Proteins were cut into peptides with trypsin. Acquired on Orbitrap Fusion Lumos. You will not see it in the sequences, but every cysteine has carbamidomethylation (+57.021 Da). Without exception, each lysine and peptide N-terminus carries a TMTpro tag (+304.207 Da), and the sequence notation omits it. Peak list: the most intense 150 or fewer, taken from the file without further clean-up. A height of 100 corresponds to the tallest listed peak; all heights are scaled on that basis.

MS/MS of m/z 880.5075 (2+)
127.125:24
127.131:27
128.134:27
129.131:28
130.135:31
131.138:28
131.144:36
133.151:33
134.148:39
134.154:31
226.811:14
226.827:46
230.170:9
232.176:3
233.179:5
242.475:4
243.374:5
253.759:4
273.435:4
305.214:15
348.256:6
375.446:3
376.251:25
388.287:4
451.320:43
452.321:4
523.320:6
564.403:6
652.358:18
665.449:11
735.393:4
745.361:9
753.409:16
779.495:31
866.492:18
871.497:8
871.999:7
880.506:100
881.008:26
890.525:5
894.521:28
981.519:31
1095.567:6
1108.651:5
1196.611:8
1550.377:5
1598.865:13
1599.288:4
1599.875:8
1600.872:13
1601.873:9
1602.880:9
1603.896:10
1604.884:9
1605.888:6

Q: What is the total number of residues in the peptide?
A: 10 amino acid residues.

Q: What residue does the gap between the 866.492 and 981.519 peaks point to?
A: The residue matching the gap of 115.027 is asparagine (N) with deamidation, residue mass 115.027.

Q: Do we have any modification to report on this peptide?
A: Yes, the following: deamidation on N6.

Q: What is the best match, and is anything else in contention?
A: AFETLN[+0.9840]NTIK (confidence 99%)

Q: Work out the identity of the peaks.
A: 880.51 is parent++, 451.32 is y1, 134.15 is reporter ion, 131.14 is reporter ion, 133.15 is reporter ion, 981.52 is b6, 130.14 is reporter ion, 134.15 is reporter ion, 779.50 is y4, 131.14 is reporter ion, 894.52 is y5, 129.13 is reporter ion, 128.13 is reporter ion, 127.13 is reporter ion, 881.01 is parent++ M+1, 376.25 is b1, 127.13 is reporter ion, 866.49 is b5, 652.36 is b3, 753.41 is b4, 305.21 is tag ion, 665.45 is y3, 871.50 is parent-H2O++, 1196.61 is b8, 872.00 is parent-H2O++ M+1, 523.32 is b2, 564.40 is y2, 1095.57 is b7, 348.26 is a1, 1108.65 is y7, 735.39 is b4-H2O, 452.32 is y1 M+1

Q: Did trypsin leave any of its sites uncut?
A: No.

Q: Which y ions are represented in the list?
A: y1, y2, y3, y4, y5 and y7.